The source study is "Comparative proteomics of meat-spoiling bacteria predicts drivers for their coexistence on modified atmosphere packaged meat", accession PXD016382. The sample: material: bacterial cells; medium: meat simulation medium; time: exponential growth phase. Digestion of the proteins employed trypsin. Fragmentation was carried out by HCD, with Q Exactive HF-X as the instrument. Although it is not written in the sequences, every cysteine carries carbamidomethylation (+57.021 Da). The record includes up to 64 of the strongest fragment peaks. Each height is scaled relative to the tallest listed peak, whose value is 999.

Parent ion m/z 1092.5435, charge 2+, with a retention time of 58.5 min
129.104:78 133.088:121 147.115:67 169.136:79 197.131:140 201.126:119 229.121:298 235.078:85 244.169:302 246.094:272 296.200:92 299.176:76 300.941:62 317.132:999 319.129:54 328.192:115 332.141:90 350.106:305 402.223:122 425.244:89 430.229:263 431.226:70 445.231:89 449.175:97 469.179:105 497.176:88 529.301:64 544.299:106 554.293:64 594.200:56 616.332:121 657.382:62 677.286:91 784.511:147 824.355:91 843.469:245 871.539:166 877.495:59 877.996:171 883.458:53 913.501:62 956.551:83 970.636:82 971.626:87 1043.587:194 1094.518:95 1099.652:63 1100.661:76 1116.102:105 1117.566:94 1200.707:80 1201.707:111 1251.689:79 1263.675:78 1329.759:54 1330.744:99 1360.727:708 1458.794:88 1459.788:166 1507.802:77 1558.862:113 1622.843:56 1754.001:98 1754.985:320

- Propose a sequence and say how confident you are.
    DLVSM[Oxidation]DFPGYSIGGLSVGEPK: 0.99

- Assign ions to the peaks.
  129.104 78 y1-H2O
133.088 121 none
147.115 67 y1
169.136 79 none
197.131 140 none
201.126 119 a2
229.121 298 b2
235.078 85 none
244.169 302 y2
246.094 272 none
296.200 92 none
299.176 76 none
300.941 62 none
317.132 999 none
319.129 54 none
328.192 115 b3
332.141 90 none
350.106 305 int SM[Oxidation]D
402.223 122 none
425.244 89 none
430.229 263 none
431.226 70 none
445.231 89 none
449.175 97 int VSM[Oxidation]D
469.179 105 none
497.176 88 int SM[Oxidation]DF
529.301 64 y5
544.299 106 none
554.293 64 none
594.200 56 none
616.332 121 y6
657.382 62 none
677.286 91 b6
784.511 147 none
824.355 91 b7
843.469 245 y9
871.539 166 none
877.495 59 none
877.996 171 none
883.458 53 none
913.501 62 none
956.551 83 y10
970.636 82 none
971.626 87 none
1043.587 194 y11
1094.518 95 none
1099.652 63 none
1100.661 76 none
1116.102 105 none
1117.566 94 none
1200.707 80 none
1201.707 111 none
1251.689 79 none
1263.675 78 y13
1329.759 54 none
1330.744 99 none
1360.727 708 y14
1458.794 88 none
1459.788 166 none
1507.802 77 y15
1558.862 113 none
1622.843 56 none
1754.001 98 none
1754.985 320 none

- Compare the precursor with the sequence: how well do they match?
  Against the calculated m/z of 1092.5301, the error is +12.3 ppm.